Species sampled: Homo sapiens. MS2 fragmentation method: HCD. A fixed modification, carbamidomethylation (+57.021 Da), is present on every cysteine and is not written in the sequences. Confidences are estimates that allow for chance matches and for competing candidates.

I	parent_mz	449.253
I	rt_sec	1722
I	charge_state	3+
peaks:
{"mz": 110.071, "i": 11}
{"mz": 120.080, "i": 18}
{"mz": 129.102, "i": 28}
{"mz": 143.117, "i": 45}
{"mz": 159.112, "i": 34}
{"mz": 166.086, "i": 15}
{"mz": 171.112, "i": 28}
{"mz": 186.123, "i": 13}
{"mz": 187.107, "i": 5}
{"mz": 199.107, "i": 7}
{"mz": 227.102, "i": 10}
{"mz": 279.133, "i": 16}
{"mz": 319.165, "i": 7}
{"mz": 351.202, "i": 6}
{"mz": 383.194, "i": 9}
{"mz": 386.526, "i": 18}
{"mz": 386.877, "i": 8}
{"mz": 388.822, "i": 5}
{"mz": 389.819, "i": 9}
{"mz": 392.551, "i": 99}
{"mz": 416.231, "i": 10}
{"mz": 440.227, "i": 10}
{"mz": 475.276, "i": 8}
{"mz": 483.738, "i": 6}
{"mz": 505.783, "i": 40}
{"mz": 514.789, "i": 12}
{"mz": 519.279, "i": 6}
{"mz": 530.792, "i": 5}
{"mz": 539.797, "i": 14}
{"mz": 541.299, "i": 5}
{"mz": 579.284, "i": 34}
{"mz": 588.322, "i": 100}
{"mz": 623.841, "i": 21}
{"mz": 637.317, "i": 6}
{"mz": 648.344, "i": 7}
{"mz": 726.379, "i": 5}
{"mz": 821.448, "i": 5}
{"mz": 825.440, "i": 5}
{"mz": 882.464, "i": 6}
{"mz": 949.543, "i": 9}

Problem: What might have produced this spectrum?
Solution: VAPEKKQDVGKF
Estimated probability: 0.99
Also possible: none found

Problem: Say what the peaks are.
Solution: y(1)+ = 166.086, y(3)+ = 351.202, y(7)+ = 821.448, y(8)+ = 949.543, y(8)++ = 475.276, y(9)++ = 539.797, y(10)++ = 588.322, y(10)+++ = 392.551, y(11)++ = 623.841, y(11)+++ = 416.231, b(2)+ = 171.112, y(9)-H2O++ = 530.792, b(8)-NH3++ = 440.227, a(2)+ = 143.117, internal GK = 186.123, internal PE-CO = 199.107, internal PE = 227.102, internal PEKKQD = 726.379, immonium F = 120.080